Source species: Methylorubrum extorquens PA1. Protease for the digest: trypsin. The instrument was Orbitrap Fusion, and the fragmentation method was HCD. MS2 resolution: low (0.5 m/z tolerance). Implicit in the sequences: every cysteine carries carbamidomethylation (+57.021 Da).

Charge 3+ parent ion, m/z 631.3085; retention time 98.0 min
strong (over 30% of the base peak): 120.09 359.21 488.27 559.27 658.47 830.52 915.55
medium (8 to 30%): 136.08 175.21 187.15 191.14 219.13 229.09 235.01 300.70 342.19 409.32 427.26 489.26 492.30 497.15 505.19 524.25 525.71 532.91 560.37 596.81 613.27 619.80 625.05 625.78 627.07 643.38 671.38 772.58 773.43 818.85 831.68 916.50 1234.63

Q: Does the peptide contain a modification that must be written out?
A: None to report.

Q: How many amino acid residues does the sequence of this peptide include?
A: Its length is 17 residues.

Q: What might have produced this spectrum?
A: PITDPFEDFGDVAEIAR
Probability: 99%

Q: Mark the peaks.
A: y5 559.27; imm F 120.09; y8 830.52; b8 915.55; y4 488.27; y6 658.47; y3 359.21; b11 1234.63; y7 773.43; b4 427.26; b8 M+1 916.50; b6 671.38; y2-NH3 229.09; b5 524.25; b4-H2O 409.32; y1 175.21; y8 M+1 831.68; a6 643.38; y3-NH3 342.19